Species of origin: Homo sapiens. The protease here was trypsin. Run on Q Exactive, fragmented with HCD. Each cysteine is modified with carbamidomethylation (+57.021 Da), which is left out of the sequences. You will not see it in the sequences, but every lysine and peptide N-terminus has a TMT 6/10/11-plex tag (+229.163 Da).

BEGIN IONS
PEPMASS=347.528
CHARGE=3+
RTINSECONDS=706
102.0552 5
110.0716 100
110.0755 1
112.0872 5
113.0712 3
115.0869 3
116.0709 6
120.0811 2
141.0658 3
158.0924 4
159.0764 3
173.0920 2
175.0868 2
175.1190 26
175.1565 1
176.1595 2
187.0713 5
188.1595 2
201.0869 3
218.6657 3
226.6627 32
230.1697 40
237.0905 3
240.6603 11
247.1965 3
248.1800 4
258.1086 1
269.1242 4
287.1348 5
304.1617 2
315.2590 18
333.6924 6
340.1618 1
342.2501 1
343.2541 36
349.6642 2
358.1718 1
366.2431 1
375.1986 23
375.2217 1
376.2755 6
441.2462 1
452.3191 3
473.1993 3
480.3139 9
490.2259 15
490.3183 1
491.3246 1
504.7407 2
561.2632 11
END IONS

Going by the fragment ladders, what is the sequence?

Precursor (3+) at m/z 347.528: neutral mass 1039.562 Da.

y ions in order from the C-terminus, measured from water plus a proton (19.018):
y1 175.1190: +156.1012 = R
y2 304.1617: +129.0427 = E
y3 375.1986: +71.0369 = A
y4 490.2259: +115.0273 = D
y5 561.2632: +71.0373 = A
How far from the last y ion to MH+? 479.31 = a gap, perhaps H + L/I, after taking off the terminal +229.16

b fragments, read from the N-terminus, starting with one proton (1.007):
b1 343.2541: +342.2468 = L/I with the terminal +229.16
b2 480.3139: +137.0598 = H

IHADAER is the matched peptide, and its calculated mass is 1039.561 Da. The mass differences alone cannot distinguish L from I.

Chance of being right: 99%
Explained peaks:
imm E: 102.0552
imm H: 110.0716
imm R-NH3: 112.0872
y(1)-NH3: 158.0924
int(AD-CO): 159.0764
int(AE-CO): 173.0920
y(1): 175.1190
int(AD): 187.0713
int(AE): 201.0869
tag ion: 230.1697
b(2)^2: 240.6603
int(ADA): 258.1086
y(2)-NH3: 287.1348
y(2): 304.1617
a(1): 315.2590
b(4)^2: 333.6924
b(1): 343.2541
y(6)^2: 349.6642
y(3)-NH3: 358.1718
y(3): 375.1986
a(2): 452.3191
y(4)-NH3: 473.1993
b(2): 480.3139
y(4): 490.2259
y(5): 561.2632